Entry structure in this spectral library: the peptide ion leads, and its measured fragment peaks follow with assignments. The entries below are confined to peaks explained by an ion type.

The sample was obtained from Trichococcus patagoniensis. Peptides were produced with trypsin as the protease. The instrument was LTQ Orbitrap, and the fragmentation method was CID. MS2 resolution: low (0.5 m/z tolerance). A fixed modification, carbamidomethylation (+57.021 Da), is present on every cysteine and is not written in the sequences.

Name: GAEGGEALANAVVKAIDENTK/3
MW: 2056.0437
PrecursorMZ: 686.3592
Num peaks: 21
258.1 4 b3
491.2 10 y4
501.0 8 b6
572.0 8 b7
606.2 6 y5
607.0 3 y5 iso1
651.4 23 y12²⁺
667.2 9 b8-H2O
669.6 11 b15²⁺
719.3 12 y6
720.2 6 y6 iso1
743.6 43 y14²⁺
756.2 8 b9
757.2 2 b9 iso1
779.0 66 y15²⁺
790.3 6 y7
843.2 16 y16²⁺
872.1 44 y17²⁺
900.5 100 y18²⁺
918.3 4 y8
965.4 9 y19²⁺
Conf.: near certain

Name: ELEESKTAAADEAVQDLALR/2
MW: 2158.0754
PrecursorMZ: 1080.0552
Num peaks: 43
472.2 29 y4
570.0 11 b5-H2O
587.3 12 y5
588.1 5 b5
715.3 32 y6
786.5 12 y15²⁺
799.1 17 b7-H2O
814.3 10 y7
829.7 24 y16²⁺
870.3 22 b8-H2O
885.5 40 y8
886.4 7 y8 iso1
888.4 17 b8
889.4 6 b8 iso1
894.6 17 y17²⁺
941.3 15 b9-H2O
959.2 34 y18²⁺ or b9
1071.2 96 precursor-H2O²⁺
1111.5 4 y10-H2O
1127.4 35 b11-H2O
1128.5 13 b11-H2O iso1
1129.5 48 y10
1130.5 17 y10 iso1
1145.4 58 b11
1146.5 11 b11 iso1
1200.5 78 y11
1201.6 29 y11 iso1
1256.4 13 b12-H2O
1271.6 70 y12
1272.7 30 y12 iso1
1274.4 9 b12
1275.6 5 b12 iso1
1327.5 6 b13-H2O
1342.6 68 y13
1343.6 18 y13 iso1
1345.4 9 b13
1425.7 10 y14-H2O
1426.5 16 b14-H2O
1427.4 7 b14-H2O iso1
1443.6 100 y14
1571.7 10 y15
1572.6 20 b15
1573.7 4 b15 iso1
Conf.: near certain

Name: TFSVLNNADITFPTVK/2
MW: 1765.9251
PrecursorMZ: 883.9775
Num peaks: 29
336.0 8 b3
417.1 10 b4-H2O
426.1 15 y4-H2O
444.2 67 y4
530.2 9 b5-H2O
548.1 13 b5
591.4 33 y5
601.2 8 y11-H2O²⁺
662.2 14 b6
666.9 9 y12²⁺
692.1 57 y6
716.0 8 y13²⁺
759.1 51 b7-NH3
805.3 9 y7
847.1 13 b8
848.2 8 b8 iso1
874.9 14 precursor-H2O²⁺
920.3 28 y8
962.3 16 b9
991.5 26 y9
1058.2 28 b10-NH3
1075.1 38 b10
1105.6 61 y10
1106.4 8 y10 iso1
1158.4 10 b11-H2O
1201.4 12 y11-H2O
1219.4 100 y11
1323.2 75 b12
1332.4 48 y12
Conf.: near certain

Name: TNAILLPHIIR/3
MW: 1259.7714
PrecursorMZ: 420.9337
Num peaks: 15
216.0 18 b2
269.1 4 b3-H2O
286.9 9 b3
318.2 31 y5²⁺
374.7 19 y6²⁺
382.2 4 b4-H2O
384.3 11 y3-NH3
431.3 60 y7²⁺
487.8 33 y8²⁺
523.3 100 y9²⁺
580.4 8 y10²⁺
635.3 18 y5
748.6 3 y6
749.5 1 y6 iso1
861.5 2 y7
Conf.: near certain